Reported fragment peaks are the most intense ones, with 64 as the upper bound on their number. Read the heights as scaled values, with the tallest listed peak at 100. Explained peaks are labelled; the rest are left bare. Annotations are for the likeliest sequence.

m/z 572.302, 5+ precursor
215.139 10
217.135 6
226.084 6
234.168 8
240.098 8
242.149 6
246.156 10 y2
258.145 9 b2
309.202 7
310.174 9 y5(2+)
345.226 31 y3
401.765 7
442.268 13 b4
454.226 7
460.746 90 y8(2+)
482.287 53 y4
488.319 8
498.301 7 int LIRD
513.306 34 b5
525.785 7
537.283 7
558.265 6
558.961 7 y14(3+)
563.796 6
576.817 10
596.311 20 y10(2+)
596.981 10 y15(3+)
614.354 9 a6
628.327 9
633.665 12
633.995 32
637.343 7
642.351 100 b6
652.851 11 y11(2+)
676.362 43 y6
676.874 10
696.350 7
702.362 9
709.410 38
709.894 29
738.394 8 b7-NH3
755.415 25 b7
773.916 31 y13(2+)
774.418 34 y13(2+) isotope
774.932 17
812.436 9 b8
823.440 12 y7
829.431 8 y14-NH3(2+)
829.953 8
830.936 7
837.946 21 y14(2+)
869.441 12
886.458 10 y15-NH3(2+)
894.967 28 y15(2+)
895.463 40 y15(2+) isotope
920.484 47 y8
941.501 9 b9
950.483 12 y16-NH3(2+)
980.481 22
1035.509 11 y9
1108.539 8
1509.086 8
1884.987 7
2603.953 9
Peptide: KEIAAELGEQNQELIRDPFGHHVAR (confidence 0.99)
Modified residues: none
Elemental formula: C124H197N39O39
Monoisotopic mass: 2856.4631 Da
Matched intensity: 68%
From protein: Nucleolar protein 9 (NOP9, Q86U38)
Position in protein: 578-602
Measured neutral mass: 2856.474 Da

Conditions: The sample was taken from Homo sapiens. Experimental condition: material: cultured colon cancer cells; method: Q Exactive LC-MS/MS. Protein cleavage by trypsin. Fragmentation technique: HCD.